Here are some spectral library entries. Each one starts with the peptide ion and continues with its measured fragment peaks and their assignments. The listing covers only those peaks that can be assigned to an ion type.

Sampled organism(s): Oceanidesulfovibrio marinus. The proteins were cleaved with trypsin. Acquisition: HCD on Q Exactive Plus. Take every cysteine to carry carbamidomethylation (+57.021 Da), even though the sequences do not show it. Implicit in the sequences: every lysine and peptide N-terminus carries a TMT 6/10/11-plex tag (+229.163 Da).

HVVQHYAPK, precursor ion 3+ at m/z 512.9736
110.071  1.00 (immonium H)
136.075  0.19 (immonium Y)
230.170  0.29 (tag ion)
347.214  0.07 (b4^2)
367.228  0.07 (b1)
376.275  0.19 (y1)
415.744  0.20 (b5^2)
466.296  0.07 (b2)
473.328  0.49 (y2)
497.279  0.17 (b6^2)
532.794  0.05 (b7^2)
544.365  0.19 (y3)
565.365  0.11 (b3)
693.423  0.25 (b4)
707.428  0.08 (y4)
Reliability: secure, 99%

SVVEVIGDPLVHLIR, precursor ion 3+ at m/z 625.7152
102.055  0.22 (immonium E)
110.072  0.25 (immonium H)
175.119  0.32 (y1)
230.170  0.54 (tag ion)
286.140  0.10 (IGD internal)
288.203  0.09 (y2)
401.287  0.13 (y3)
416.269  0.16 (b2)
424.279  0.55 (y7^2)
515.338  0.20 (b3)
538.345  0.34 (y4)
637.415  0.28 (y5)
644.381  1.00 (b4)
743.449  0.67 (b5)
847.550  0.60 (y7)
856.531  0.12 (b6)
1019.601  0.26 (y9)
1028.579  0.19 (b8)
Reliability: secure, 99%

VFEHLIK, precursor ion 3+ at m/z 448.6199
102.055  0.03 (immonium E)
110.071  1.00 (immonium H)
120.081  0.13 (immonium F)
223.155  0.03 (HL-CO internal)
230.170  0.15 (tag ion)
251.150  0.03 (HL internal)
301.243  0.03 (a1)
329.238  0.09 (b1)
362.702  0.02 (b4-H2O^2)
370.254  0.05 (y4^2)
371.707  0.71 (b4^2)
376.275  0.54 (y1)
428.249  0.07 (b5^2)
476.306  0.10 (b2)
489.359  0.73 (y2)
577.354  0.07 (a3)
602.443  0.25 (y3)
605.348  0.64 (b3)
714.413  0.05 (a4)
742.407  0.16 (b4)
Reliability: secure, 99%

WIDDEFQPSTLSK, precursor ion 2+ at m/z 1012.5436
120.081  0.03 (immonium F)
230.170  0.96 (tag ion)
376.275  0.37 (y1)
388.254  0.15 (a1)
416.249  0.60 (b1)
463.307  0.45 (y2)
501.337  0.05 (a2)
529.333  0.29 (b2)
576.391  0.18 (y3)
644.359  0.64 (b3)
677.438  0.11 (y4)
759.386  0.57 (b4)
764.471  0.06 (y5)
843.515  0.03 (y6-H2O)
860.434  0.04 (a5)
861.523  1.00 (y6)
888.429  0.26 (b5)
971.571  0.03 (y7-H2O)
972.561  0.06 (y7-NH3)
989.585  0.12 (y7)
1003.536  0.19 (parent-H2O^2)
1004.034  0.27 (parent-NH3^2)
1007.503  0.05 (a6)
1035.497  0.21 (b6)
1135.559  0.09 (a7)
1163.555  0.51 (b7)
1247.682  0.03 (y9-H2O)
1265.692  0.21 (y9)
1347.645  0.02 (b9)
1380.719  0.20 (y10)
1448.682  0.02 (b10)
1495.746  0.11 (y11)
1561.769  0.03 (b11)
1608.828  0.10 (y12)
1648.803  0.03 (b12)
Reliability: secure, 99%